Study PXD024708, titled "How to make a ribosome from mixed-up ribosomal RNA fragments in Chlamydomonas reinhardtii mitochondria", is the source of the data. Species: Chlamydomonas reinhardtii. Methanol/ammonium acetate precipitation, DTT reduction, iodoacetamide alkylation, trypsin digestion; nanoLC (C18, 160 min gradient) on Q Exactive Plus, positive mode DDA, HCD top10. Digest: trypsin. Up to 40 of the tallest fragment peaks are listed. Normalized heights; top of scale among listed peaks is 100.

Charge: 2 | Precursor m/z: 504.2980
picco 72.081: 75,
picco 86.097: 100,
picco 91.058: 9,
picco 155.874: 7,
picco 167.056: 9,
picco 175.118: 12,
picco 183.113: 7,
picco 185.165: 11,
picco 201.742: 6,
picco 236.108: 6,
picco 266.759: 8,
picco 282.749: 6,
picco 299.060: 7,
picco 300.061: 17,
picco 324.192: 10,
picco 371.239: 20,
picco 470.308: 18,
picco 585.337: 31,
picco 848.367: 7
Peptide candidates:
- (-17.03)-QVLVDVPVR, probability 99%
Mods: cyclisation to pyroglutamate on the N-terminus | Monoisotopic mass: 1006.5811 Da | Share of listed intensity explained: 74% | Cleavages seen: 5 of 8 | From protein: Large ribosomal subunit protein bL25 beta domain-containing protein (CHLRE_02g081450v5, A0A2K3E0K7) | Residues: 277-285
Assigned peaks: y1 175.118; y3 371.239; y4 470.308; y5 585.337; b3 324.192; a2 183.113; imm. V 72.081; imm. L/I 86.097